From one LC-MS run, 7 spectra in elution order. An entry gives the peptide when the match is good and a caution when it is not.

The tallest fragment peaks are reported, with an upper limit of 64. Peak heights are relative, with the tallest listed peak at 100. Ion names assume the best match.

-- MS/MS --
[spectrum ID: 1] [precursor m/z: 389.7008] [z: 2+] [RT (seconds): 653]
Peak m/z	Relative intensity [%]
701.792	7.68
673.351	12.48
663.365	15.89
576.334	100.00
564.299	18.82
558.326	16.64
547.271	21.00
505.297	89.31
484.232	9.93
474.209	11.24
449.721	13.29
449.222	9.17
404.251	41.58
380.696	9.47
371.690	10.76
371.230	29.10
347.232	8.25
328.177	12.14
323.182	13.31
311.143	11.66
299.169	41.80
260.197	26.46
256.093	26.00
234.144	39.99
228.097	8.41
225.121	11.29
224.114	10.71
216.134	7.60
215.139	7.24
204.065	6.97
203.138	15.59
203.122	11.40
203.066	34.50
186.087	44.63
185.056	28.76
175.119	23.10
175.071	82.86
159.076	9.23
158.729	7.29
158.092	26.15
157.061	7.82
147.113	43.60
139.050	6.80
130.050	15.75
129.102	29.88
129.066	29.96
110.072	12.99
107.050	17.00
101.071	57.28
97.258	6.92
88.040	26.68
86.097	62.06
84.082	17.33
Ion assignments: 147.11 y1; 234.14 y2; 347.23 y3; 404.25 y4; 505.30 y5; 576.33 y6; 663.37 y7; 203.07 b2; 129.10 y1-H2O; 216.13 y2-H2O; 558.33 y6-H2O; 323.18 y7-H2O++; 185.06 b2-H2O; 256.09 b3-H2O; 88.04 a1; 175.07 a2; 380.70 precursor-H2O++; 159.08 internal SA; 84.08 imm K-NH3; 86.10 imm L/I
Interpretation: DSATGLSK, 99%
Theoretical neutral mass: 777.3868 Da
Error: +0.3 ppm
Matched intensity: 56%

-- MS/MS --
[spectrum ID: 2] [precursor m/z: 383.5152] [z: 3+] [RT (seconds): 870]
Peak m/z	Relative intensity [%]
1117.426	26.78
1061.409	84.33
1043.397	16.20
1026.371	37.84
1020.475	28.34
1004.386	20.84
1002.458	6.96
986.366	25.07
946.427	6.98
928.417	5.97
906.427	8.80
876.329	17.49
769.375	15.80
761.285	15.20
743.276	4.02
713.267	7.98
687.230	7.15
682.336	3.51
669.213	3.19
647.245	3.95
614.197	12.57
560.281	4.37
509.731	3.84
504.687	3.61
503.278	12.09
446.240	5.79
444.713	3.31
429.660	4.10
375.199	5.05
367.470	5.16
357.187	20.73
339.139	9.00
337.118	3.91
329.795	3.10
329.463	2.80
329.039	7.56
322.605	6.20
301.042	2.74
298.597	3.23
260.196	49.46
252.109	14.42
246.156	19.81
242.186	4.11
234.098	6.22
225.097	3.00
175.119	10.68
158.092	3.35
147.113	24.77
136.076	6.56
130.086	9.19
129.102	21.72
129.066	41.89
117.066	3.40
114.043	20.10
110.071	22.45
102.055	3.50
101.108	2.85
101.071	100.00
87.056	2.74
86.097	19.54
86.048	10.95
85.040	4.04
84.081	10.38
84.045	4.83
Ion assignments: nothing assigned
Interpretation: unknown

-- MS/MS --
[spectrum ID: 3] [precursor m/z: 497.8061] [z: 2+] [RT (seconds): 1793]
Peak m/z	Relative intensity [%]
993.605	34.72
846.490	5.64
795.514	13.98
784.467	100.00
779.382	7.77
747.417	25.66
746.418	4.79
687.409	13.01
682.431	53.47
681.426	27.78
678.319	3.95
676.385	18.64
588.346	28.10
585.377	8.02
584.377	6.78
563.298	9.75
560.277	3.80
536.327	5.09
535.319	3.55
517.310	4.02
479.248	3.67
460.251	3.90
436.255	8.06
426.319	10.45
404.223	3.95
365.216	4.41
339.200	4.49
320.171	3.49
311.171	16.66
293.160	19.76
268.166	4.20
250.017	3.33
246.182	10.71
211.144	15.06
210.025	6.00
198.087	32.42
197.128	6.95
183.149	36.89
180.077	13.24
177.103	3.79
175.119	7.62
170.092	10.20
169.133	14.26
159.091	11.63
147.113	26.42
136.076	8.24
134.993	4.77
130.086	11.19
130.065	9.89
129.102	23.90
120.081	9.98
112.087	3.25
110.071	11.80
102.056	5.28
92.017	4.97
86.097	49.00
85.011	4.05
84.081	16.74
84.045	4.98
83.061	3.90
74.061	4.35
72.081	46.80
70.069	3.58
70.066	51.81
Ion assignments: 175.12 y1; 404.22 y3; 517.31 y4; 588.35 y5; 687.41 y6; 784.47 y7; 211.14 b2; 183.15 a2; 268.17 internal PVA; 70.07 imm P; 72.08 imm V; 74.06 imm T; 84.05 imm Q-NH3; 86.10 imm L/I; 112.09 imm R-NH3
Interpretation: PLPVALQTR, 85%
Theoretical neutral mass: 993.5971 Da
Error: +0.5 ppm
Matched intensity: 40%

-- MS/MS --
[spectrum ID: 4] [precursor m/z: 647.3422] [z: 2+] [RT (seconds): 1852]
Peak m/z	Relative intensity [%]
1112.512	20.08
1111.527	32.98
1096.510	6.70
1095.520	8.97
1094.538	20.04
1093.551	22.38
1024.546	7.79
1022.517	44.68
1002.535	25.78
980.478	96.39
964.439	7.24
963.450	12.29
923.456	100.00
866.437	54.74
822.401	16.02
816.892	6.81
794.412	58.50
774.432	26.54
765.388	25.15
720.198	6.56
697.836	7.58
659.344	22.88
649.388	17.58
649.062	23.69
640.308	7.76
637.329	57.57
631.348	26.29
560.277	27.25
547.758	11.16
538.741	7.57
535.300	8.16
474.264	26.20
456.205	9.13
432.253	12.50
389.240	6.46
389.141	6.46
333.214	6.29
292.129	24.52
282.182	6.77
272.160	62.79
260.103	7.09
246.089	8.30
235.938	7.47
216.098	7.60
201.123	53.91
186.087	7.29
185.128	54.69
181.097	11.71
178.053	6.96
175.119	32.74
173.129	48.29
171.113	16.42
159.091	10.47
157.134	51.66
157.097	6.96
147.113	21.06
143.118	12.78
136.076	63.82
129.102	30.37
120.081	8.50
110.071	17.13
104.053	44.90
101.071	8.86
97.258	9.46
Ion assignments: 175.12 y1; 432.25 y4; 631.35 y6; 794.41 y7; 923.46 y8; 1022.52 y9; 1093.55 y10; 201.12 b2; 272.16 b3; 173.13 a2; 101.07 imm Q; 136.08 imm Y
Interpretation: SLAVEYAQSGIR, 95%
Theoretical neutral mass: 1292.6725 Da
Error: -2.0 ppm
Matched intensity: 35%

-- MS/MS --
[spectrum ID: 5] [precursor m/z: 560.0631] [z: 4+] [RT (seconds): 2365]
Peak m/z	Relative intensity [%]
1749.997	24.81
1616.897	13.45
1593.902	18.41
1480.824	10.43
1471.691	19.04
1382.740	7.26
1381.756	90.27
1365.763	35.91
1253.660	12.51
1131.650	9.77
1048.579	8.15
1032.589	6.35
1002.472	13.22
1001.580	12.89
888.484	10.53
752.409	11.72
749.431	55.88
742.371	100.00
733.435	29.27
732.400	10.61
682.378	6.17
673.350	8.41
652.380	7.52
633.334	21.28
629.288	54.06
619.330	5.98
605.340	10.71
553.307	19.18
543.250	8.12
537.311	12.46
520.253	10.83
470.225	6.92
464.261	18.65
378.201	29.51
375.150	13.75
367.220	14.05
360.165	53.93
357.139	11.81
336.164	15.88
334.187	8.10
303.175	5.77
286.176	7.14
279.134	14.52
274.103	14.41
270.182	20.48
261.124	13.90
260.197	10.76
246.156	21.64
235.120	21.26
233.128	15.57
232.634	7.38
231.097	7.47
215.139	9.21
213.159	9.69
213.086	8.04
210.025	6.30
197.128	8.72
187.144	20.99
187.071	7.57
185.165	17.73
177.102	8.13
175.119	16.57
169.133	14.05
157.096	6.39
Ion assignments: 553.31 y4; 652.38 y5; 749.43 y6; 1048.58 y9; 1381.76 y12; 1480.82 y13; 1593.90 y14; 1750.00 y16; 274.10 b3; 375.15 b4; 732.40 y6-NH3; 682.38 y12-H2O++; 357.14 b4-H2O; 470.23 b5-H2O; 270.18 internal LGV; 334.19 internal VPH; 520.25 internal PHVGE; 633.33 internal PHVGEI
Interpretation: SGETLGVLVPHVGEIPVSYRK, 99%
Theoretical neutral mass: 2236.2216 Da
Error: +0.8 ppm
Matched intensity: 32%

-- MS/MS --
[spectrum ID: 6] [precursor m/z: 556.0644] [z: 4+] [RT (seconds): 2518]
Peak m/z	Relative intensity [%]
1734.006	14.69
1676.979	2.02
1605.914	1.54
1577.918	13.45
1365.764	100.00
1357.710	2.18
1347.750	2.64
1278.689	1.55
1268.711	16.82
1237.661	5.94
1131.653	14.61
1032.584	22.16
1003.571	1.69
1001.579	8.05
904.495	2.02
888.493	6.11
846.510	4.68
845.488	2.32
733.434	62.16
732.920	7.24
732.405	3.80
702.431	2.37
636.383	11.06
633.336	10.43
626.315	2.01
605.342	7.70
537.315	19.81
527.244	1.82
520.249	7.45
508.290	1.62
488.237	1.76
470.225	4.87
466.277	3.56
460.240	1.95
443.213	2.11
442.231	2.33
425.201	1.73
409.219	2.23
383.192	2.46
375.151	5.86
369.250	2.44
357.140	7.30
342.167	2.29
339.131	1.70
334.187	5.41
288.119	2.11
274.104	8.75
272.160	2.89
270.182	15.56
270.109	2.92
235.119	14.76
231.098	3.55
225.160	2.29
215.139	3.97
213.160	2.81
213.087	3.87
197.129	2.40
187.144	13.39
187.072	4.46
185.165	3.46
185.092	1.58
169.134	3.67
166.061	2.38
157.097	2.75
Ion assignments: 466.28 y3; 537.32 y4; 636.38 y5; 733.43 y6; 1032.58 y9; 1131.65 y10; 1268.71 y11; 1365.76 y12; 732.92 y13++; 1577.92 y14; 1676.98 y15; 1734.01 y16; 274.10 b3; 375.15 b4; 488.24 b5; 1347.75 y12-H2O; 357.14 b4-H2O; 470.23 b5-H2O; 527.24 b6-H2O; 626.32 b7-H2O; 1357.71 b14-H2O; 460.24 a5; 157.10 internal GV; 169.13 internal VP-CO; 185.17 internal VL-CO; 187.07 internal GE; 187.14 internal TL-CO; 197.13 internal VP; 213.09 internal ET-H2O; 213.16 internal VL; 215.14 internal TL; 231.10 internal ET; 235.12 internal PH; 270.11 internal GET-H2O; 270.18 internal LGV; 272.16 internal TLG; 288.12 internal GET; 334.19 internal VPH; 369.25 internal GVLV; 520.25 internal PHVGE; 633.34 internal PHVGEI
Interpretation: SGETLGVLVPHVGEIPVAYRK, 99%
Theoretical neutral mass: 2220.2267 Da
Error: +0.8 ppm
Matched intensity: 86%

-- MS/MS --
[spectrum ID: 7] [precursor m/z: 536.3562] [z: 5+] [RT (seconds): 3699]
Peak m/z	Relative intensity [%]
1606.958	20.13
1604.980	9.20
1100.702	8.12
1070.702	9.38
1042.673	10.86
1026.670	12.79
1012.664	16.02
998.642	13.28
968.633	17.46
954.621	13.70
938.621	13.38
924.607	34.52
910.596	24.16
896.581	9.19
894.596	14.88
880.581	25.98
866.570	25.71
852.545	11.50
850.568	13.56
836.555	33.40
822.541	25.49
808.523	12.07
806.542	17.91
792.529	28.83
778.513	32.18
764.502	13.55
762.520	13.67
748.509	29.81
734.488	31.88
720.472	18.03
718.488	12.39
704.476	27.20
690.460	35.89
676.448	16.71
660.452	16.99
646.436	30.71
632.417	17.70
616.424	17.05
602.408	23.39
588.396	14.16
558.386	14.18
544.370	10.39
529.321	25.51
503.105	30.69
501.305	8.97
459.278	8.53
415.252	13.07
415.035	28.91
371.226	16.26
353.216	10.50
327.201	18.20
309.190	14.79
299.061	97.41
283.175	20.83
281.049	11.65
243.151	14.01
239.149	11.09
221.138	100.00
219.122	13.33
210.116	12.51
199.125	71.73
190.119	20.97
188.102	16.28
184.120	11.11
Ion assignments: nothing assigned
Interpretation: unknown

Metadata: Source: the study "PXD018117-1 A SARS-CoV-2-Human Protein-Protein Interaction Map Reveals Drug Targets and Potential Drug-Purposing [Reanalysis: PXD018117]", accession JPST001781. Tagged SARS-CoV-2 proteins expressed in human cells, affinity purified with interacting host proteins, digested and analysed by LC-MS/MS on a Q Exactive Plus; results processed with MaxQuant. The sample was digested using trypsin. The mass spectrometer was Q Exactive Plus.